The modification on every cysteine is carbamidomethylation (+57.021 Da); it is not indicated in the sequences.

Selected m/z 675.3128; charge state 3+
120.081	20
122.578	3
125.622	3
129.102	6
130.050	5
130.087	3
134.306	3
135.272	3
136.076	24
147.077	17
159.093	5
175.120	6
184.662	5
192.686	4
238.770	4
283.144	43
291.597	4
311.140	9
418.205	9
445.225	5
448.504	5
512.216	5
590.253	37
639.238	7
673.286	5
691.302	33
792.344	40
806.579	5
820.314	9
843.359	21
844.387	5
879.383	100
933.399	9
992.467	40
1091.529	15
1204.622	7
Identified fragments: y_8 (879.38) | a_2 (283.14) | y_7 (792.34) | y_9 (992.47) | y_5 (590.25) | y_6 (691.30) | immonium Y (136.08) | immonium F (120.08) | y_10 (1091.53) | b_7 (820.31) | b_2 (311.14) | y_3 (418.21) | b_8 (933.40) | b_6-H2O (639.24) | y_11 (1204.62) | y_1 (175.12) | y_6-H2O (673.29)
Peptide call: FYSGDSYIVLSTTGDENR
Conf.: 99%
Not ruled out: n/a
Modified residues: none | Elemental formula: C88H130N22O33 | Calculated monoisotopic mass: 2022.9171 Da | Error: -0.2 ppm | Bond coverage: 10 of 17 | From protein: Gelsolin-like isoform X1 (LOC113509025, A0A7E5X4C7) | Protein positions: 38-55 | Organism: Trichoplusia ni | Observed mass: 2022.917 Da

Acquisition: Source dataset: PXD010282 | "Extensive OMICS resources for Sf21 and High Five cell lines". Species listed for the study: Spodoptera frugiperda and Trichoplusia ni. The digesting enzyme was trypsin. These are deconvoluted peaks, so an ion of higher charge, the precursor included, can appear at its 1+ m/z.